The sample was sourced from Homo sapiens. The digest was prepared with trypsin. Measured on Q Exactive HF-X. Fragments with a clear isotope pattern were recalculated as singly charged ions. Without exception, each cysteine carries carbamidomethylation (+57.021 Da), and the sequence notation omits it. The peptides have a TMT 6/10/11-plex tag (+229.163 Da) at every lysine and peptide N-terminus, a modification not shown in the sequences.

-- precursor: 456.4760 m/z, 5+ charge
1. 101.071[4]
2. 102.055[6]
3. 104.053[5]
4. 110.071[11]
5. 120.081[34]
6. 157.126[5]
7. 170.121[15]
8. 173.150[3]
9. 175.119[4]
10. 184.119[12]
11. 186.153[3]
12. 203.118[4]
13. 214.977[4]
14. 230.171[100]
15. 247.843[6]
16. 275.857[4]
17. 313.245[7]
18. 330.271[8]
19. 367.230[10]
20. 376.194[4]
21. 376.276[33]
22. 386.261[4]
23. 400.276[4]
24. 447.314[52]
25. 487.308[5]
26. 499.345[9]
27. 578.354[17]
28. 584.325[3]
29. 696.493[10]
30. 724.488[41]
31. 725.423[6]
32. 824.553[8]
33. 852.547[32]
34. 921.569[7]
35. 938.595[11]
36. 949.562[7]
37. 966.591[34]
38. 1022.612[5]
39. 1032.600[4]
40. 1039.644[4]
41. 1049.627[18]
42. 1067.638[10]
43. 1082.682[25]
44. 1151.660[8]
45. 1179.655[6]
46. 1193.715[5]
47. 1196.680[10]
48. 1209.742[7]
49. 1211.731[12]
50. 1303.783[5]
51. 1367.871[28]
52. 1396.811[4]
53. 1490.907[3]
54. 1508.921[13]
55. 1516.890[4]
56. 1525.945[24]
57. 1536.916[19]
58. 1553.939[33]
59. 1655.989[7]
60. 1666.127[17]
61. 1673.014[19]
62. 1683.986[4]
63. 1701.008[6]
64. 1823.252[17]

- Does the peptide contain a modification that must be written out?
  No, none.

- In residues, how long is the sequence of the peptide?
  11 residues.

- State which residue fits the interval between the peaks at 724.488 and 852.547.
  With a residue mass of 128.059, glutamine (Q) matches the gap of 128.059.

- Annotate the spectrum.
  [(376.276, "y1"), (447.314, "y2"), (578.354, "y3"), (725.423, "y4"), (1082.682, "y5"), (1211.731, "y6"), (367.230, "b1"), (184.119, "b1++"), (724.488, "b2"), (852.547, "b3"), (966.591, "b4"), (1067.638, "b5"), (1196.680, "b6"), (1553.939, "b7"), (1701.008, "b8"), (1193.715, "y6-H2O"), (949.562, "b4-NH3"), (1049.627, "b5-H2O"), (1179.655, "b6-NH3"), (1536.916, "b7-NH3"), (1683.986, "b8-NH3"), (696.493, "a2"), (824.553, "a3"), (938.595, "a4"), (1039.644, "a5"), (1525.945, "a7"), (1673.014, "a8"), (487.308, "internal-EK"), (101.071, "imm. Q"), (102.055, "imm. E"), (104.053, "imm. M"), (110.071, "imm. H"), (120.081, "imm. F"), (230.171, "cleaved tag")]

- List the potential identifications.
  HKQNTEKFMAK
Probability: 0.99

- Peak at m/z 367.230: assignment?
  Peak m/z 367.230 -> b1: the first residue (H), charge 1+.